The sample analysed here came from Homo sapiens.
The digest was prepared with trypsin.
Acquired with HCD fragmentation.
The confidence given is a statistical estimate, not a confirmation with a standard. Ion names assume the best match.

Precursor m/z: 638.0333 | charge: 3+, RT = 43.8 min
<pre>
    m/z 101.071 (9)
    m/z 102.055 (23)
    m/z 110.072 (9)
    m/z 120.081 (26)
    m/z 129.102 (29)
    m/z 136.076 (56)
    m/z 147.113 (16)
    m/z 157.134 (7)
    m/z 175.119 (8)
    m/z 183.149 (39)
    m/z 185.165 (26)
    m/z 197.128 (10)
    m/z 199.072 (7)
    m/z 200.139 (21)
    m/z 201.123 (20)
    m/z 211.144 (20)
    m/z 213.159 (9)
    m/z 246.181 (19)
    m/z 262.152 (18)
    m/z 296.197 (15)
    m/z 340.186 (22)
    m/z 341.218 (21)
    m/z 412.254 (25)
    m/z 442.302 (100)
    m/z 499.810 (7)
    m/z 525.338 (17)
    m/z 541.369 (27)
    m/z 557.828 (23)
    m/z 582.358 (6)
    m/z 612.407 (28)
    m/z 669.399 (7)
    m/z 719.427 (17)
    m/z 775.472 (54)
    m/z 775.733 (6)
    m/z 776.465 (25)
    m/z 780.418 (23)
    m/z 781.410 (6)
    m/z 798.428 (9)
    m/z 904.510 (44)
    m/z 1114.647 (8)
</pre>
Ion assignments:
ion	m/z
y1 +K	147.11
y2 +V	246.18
y4 +PV	442.30
y5 +V	541.37
y6 +A	612.41
y7 +Y	775.47
y8 +Q[+0.9840]	904.51
y10 +PI	1114.65
y10++	557.83
b2 +VL	213.16
b3 +Q	341.22
b4 +A	412.25
b5 +L	525.34
b6 +G	582.36
b7 +S	669.40
b8 +E	798.43
y1-H2O	129.10
b8-H2O	780.42
b8-NH3	781.41
a2	185.17
int PI-CO	183.15
int VP	197.13
int PI	211.14
int VPV	296.20
int EPI	340.19
imm Q	101.07
imm E	102.06
imm Y	136.08
Likeliest peptide: VLQALGSEPIQ[+0.9840]YAVPVVK
Conf.: almost certain, 99%
Calculated monoisotopic mass: 1911.0717 Da
Intensity explained: 80%
Backbone bonds with an ion: 14 of 17
Protein's organism: Homo sapiens
Measured neutral mass: 1911.078 Da
Residues whose order the peaks leave open: V1-L2, P9-I10, P15-V16